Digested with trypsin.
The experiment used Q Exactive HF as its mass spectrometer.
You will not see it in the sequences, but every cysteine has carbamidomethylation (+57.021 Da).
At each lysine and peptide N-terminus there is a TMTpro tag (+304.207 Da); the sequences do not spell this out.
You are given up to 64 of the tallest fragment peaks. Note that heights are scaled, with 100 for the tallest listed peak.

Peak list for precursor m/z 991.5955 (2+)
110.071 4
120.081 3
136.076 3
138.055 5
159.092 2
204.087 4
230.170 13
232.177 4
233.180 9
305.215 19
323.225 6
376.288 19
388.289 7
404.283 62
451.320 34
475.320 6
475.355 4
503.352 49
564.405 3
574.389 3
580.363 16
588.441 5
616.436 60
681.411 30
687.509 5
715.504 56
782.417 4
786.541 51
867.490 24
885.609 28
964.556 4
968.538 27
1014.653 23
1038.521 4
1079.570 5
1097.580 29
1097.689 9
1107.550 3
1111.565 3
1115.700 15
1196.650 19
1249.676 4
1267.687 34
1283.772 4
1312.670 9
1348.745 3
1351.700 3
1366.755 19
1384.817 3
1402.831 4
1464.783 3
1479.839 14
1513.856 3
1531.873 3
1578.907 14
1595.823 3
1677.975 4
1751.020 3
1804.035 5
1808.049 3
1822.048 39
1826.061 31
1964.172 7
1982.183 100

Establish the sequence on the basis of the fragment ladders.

Converting the precursor at m/z 991.5955 (2+) to neutral mass gives 1981.176 Da.

Starting from water plus a proton (19.018), the y series reads from the C-terminus:
y1 451.320: +432.302 = K(+304.21)
y2 580.363: +129.043 = E
y3 681.411: +101.048 = T
y4 867.490: +186.079 = W
y5 968.538: +101.048 = T
y6 1097.580: +129.042 = E
y7 1196.650: +99.070 = V
y8 1267.687: +71.037 = A
y9 1366.755: +99.068 = V
y10 1479.839: +113.084 = L/I
y11 1578.907: +99.068 = V
Interval from the last y ion to the full peptide (MH+): 403.28 = V with the terminal +304.21

b series | from N-terminus | start H+ (1.007):
b1 404.283: +403.276 = V with the terminal +304.21
b2 503.352: +99.069 = V
b3 616.436: +113.084 = L/I
b4 715.504: +99.068 = V
b5 786.541: +71.037 = A
b6 885.609: +99.068 = V
b7 1014.653: +129.044 = E
b8 1115.700: +101.047 = T
b10 1402.831: +287.131 = possibly M + R, or T + W (order not shown)
b11 1531.873: +129.042 = E
From the final b ion to the whole peptide (MH+ minus water): 432.30 = K(+304.21)

Calculated mass 1981.175 Da; matched peptide VVLVAVETWTEK. Caveat: nothing in these steps tells L from I.

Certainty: high, 99%
Peaks accounted for:
- y1 +K, 451.320
- y2 +E, 580.363
- y3 +T, 681.411
- y4 +W, 867.490
- y5 +T, 968.538
- y6 +E, 1097.580
- y7 +V, 1196.650
- y8 +A, 1267.687
- y9 +V, 1366.755
- y10 +L, 1479.839
- y11 +V, 1578.907
- b1 +V, 404.283
- b2 +V, 503.352
- b3 +L, 616.436
- b4 +V, 715.504
- b5 +A, 786.541
- b6 +V, 885.609
- b7 +E, 1014.653
- b8 +T, 1115.700
- b10 +WT, 1402.831
- b11 +E, 1531.873
- y6-H2O, 1079.570
- y8-H2O, 1249.676
- y9-H2O, 1348.745
- b8-H2O, 1097.689
- b9-H2O, 1283.772
- b10-H2O, 1384.817
- b11-H2O, 1513.856
- a1, 376.288
- a2, 475.355
- a3, 588.441
- a4, 687.509
- precursor, 1982.183
- imm. W, 159.092
- tag ion, 305.215